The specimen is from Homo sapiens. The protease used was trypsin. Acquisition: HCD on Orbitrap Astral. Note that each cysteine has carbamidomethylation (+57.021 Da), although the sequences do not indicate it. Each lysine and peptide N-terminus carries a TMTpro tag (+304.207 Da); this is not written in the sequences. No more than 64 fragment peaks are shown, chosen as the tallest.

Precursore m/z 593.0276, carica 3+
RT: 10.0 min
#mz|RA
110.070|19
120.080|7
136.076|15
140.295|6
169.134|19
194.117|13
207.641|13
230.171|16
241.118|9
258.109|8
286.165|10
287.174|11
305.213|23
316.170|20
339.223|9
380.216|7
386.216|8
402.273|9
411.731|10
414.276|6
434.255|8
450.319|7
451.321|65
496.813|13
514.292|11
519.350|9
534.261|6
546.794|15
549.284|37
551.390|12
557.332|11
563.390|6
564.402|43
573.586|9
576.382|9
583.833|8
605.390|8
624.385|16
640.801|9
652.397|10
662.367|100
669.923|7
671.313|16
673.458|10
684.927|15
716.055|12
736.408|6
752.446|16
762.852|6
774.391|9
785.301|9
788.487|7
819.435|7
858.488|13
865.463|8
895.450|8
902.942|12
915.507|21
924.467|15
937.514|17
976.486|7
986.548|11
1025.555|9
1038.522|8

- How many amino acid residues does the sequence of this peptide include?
  The peptide is 11 residues long.

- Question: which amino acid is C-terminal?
  K (lysine).

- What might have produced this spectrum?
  {"EDLPVGANILK": "99%"}

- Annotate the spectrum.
  y1 = 451.321, y2 = 564.402, b1 = 434.255, b2 = 549.284, b3 = 662.367, b5 = 858.488, b6 = 915.507, b7 = 986.548, cleaved tag = 305.213